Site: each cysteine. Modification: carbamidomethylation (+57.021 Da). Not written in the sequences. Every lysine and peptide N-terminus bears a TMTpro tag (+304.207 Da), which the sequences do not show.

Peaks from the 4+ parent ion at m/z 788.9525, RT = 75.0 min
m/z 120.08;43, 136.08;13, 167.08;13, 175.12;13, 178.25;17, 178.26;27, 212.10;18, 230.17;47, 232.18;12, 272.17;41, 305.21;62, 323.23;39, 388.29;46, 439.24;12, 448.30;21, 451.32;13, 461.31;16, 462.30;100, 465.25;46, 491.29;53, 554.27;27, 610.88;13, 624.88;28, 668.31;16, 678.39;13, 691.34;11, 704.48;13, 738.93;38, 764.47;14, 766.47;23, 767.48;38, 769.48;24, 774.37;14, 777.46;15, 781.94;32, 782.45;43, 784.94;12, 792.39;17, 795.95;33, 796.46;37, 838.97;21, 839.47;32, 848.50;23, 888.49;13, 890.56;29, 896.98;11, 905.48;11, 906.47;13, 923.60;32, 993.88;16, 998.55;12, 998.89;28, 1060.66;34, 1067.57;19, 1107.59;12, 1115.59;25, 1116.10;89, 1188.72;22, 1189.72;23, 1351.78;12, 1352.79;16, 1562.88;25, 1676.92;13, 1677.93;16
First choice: WKPPMIDNPNYQGIWKPR, 0.90
Mods: only the fixed ones
Molecular formula: C129[13C]21H229N31[15N]6O34S
Theoretical neutral mass: 3151.7575 Da
Matched intensity: 52%
Backbone bonds with an ion: 12 of 17
Stretches of unproven order: P3-M5, I6-D7, P9-N10, G13-I14
Ion assignments:
m/z 120.08;43 (?), 136.08;13 (imm(Y)), 167.08;13 (?), 175.12;13 (y1), 178.25;17 (?), 178.26;27 (?), 212.10;18 (?), 230.17;47 (?), 232.18;12 (?), 272.17;41 (y2), 305.21;62 (tag ion), 323.23;39 (?), 388.29;46 (?), 439.24;12 (internal PPMI), 448.30;21 (?), 451.32;13 (?), 461.31;16 (?), 462.30;100 (b2²⁺), 465.25;46 (?), 491.29;53 (b1), 554.27;27 (internal PPMID), 610.88;13 (?), 624.88;28 (b5²⁺), 668.31;16 (internal PPMIDN), 678.39;13 (?), 691.34;11 (?), 704.48;13 (y3), 738.93;38 (b7²⁺), 764.47;14 (?), 766.47;23 (?), 767.48;38 (?), 769.48;24 (?), 774.37;14 (?), 777.46;15 (?), 781.94;32 (y10²⁺), 782.45;43 (y10²⁺ isotope), 784.94;12 (?), 792.39;17 (?), 795.95;33 (b8²⁺), 796.46;37 (b8²⁺ isotope), 838.97;21 (y11²⁺), 839.47;32 (y11²⁺ isotope), 848.50;23 (?), 888.49;13 (?), 890.56;29 (y4), 896.98;11 (?), 905.48;11 (?), 906.47;13 (?), 923.60;32 (b2), 993.88;16 (?), 998.55;12 (?), 998.89;28 (?), 1060.66;34 (y6), 1067.57;19 (?), 1107.59;12 (?), 1115.59;25 (y16²⁺), 1116.10;89 (?), 1188.72;22 (y7), 1189.72;23 (y7 isotope), 1351.78;12 (y8), 1352.79;16 (y8 isotope), 1562.88;25 (y10), 1676.92;13 (y11), 1677.93;16 (y11 isotope)

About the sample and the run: Source species: Mus musculus. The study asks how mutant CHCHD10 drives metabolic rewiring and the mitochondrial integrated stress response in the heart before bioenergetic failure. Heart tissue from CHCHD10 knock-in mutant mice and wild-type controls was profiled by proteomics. The protease here was trypsin. MS instrument: Orbitrap Fusion Lumos | fragmentation: HCD.